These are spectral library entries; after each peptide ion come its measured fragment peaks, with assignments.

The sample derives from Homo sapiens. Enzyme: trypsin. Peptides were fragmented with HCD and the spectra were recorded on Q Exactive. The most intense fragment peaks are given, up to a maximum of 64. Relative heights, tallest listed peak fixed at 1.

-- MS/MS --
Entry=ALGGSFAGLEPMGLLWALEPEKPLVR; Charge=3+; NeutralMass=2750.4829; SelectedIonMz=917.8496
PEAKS
- 203.130|0.25
- 205.109|0.10
- 221.140|0.15
- 223.119|0.09
- 242.153|0.08 b(3)
- 255.109|0.07
- 273.122|0.07
- 288.135|0.07
- 303.148|0.08
- 371.209|0.13 int LWA
- 399.208|0.18 int PMGL
- 402.180|0.13
- 420.184|0.11
- 470.249|0.07
- 473.221|0.10
- 484.328|0.26 y(4)
- 485.341|0.07
- 487.275|0.07
- 488.260|0.13
- 491.231|0.09
- 505.283|0.09 a(6)
- 510.240|0.07
- 512.295|0.13 int PMGLL
- 515.267|0.14 b(6)-H2O
- 533.274|0.08 b(6)
- 576.329|0.07
- 586.302|0.11 b(7)-H2O
- 612.427|0.15 y(5)
- 641.342|0.07
- 643.328|0.08 b(8)-H2O
- 670.380|0.07
- 682.396|0.07
- 698.373|0.15 int PMGLLW
- 769.410|0.13
- 810.992|0.07 y(14)^2
- 811.468|0.15
- 838.525|1.00 y(7)
- 882.492|0.10
- 919.493|0.12
- 925.041|0.89 y(16)^2
- 967.570|0.42 y(8)
- 980.550|0.11 y(17)-H2O^2
- 989.558|0.25 y(17)^2
- 997.560|0.09
- 1011.544|0.12
- 1046.101|0.09 y(18)^2
- 1046.604|0.14 y(18)^2+i
- 1047.119|0.11
- 1068.568|0.08
- 1074.605|0.45 y(19)^2
- 1080.652|0.46 y(9)
- 1110.122|0.27 y(20)^2
- 1151.698|0.62 y(10)
- 1152.681|0.38
- 1153.654|0.13
- 1156.653|0.12
- 1183.651|0.08 y(21)^2
- 1264.782|0.09
- 1284.688|0.11
- 1337.771|0.66 y(11)
- 1450.859|0.32 y(12)
- 1620.953|0.11 y(14)
- 1849.028|0.22 y(16)
- 1850.063|0.21
Conf.: very high

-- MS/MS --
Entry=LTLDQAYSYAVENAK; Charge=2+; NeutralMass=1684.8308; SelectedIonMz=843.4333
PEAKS
- 120.082|0.42
- 129.104|0.54 y(1)-H2O
- 136.078|0.54 imm. Y
- 147.114|0.35 y(1)
- 175.121|0.32
- 185.168|0.27
- 187.147|0.33 a(2)
- 197.131|0.26 b(2)-H2O
- 201.127|0.36 y(2)-NH3
- 215.142|0.51 b(2)
- 219.115|0.27
- 226.121|0.83
- 227.109|0.24
- 227.179|0.23
- 229.121|0.28
- 230.079|0.43
- 233.132|0.31
- 261.124|0.27
- 289.098|0.46
- 331.165|1.00
- 332.191|0.26 y(3)
- 343.166|0.23 int VEN
- 355.166|0.62
- 356.153|0.33
- 388.170|0.32
- 426.205|0.55
- 443.245|0.23
- 461.243|0.29 y(4)
- 519.224|0.23
- 539.286|0.27
- 631.346|0.32 y(6)
- 676.332|0.26
- 685.318|0.46
- 735.361|0.24
- 739.883|0.23
- 767.419|0.53
- 789.408|0.24
- 794.413|0.27 y(7)
- 812.390|0.35
- 812.902|0.29
- 821.426|0.30
- 821.939|0.29
- 834.413|0.24 precursor-H2O^2
- 847.406|0.23
- 848.414|0.30
- 871.506|0.24
- 881.450|0.60 y(8)
- 1024.558|0.31
- 1044.512|0.80 y(9)
- 1067.562|0.41
- 1070.521|0.27
- 1091.554|0.33
- 1095.577|0.29
- 1115.560|0.55 y(10)
- 1116.523|0.28
- 1141.589|0.25
- 1142.618|0.60
- 1143.575|0.28
- 1242.645|0.27
- 1243.622|0.29 y(11)
- 1317.632|0.30
- 1358.636|0.38 y(12)
- 1473.715|0.26
- 1623.701|0.23
Conf.: very high

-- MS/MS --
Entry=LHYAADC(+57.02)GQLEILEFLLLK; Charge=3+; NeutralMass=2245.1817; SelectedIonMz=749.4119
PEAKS
- 175.121|0.12
- 186.089|0.15 int GQ
- 197.131|0.11
- 199.183|0.13 int IL-CO
- 203.131|0.16
- 205.109|0.11
- 215.142|0.18 int LE-CO
- 227.176|0.16 int IL
- 243.137|0.49 int LE
- 251.152|0.33 b(2)
- 256.132|0.11
- 260.201|0.24 y(2)
- 327.171|0.13
- 345.181|0.13
- 356.224|0.13 int LEI
- 370.678|0.14
- 371.247|0.66
- 373.287|0.25 y(3)
- 390.204|0.28 int LEF
- 399.187|0.20
- 414.217|0.22 b(3)
- 416.204|0.14
- 453.201|0.19
- 485.257|0.20 b(4)
- 486.253|0.29
- 503.289|0.25 int ILEF
- 508.718|0.23 b(9)^2
- 511.287|0.14
- 529.307|0.17
- 556.298|0.26 b(5)
- 565.263|0.16 b(10)^2
- 585.343|0.38
- 616.371|0.25
- 629.786|0.14 b(11)^2
- 633.450|0.30 y(5)
- 642.382|0.13
- 671.319|0.38 b(6)
- 698.420|0.31
- 729.454|0.12
- 745.418|0.21
- 762.485|0.66 y(6)
- 831.356|0.31 b(7)
- 845.499|0.18
- 858.503|0.13
- 875.572|0.93 y(7)
- 888.372|0.21 b(8)
- 889.409|0.14
- 902.524|0.41
- 905.389|0.15
- 988.667|0.59 y(8)
- 1003.576|0.41
- 1004.567|0.26
- 1016.441|1.00 b(9)
- 1018.431|0.18
- 1074.591|0.24
- 1075.623|0.15
- 1099.686|0.11 y(9)-H2O
- 1117.706|0.63 y(9)
- 1119.676|0.12
- 1129.504|0.21 b(10)
- 1145.646|0.22
- 1146.628|0.13
- 1230.785|0.32 y(10)
- 1258.571|0.38 b(11)
Conf.: very high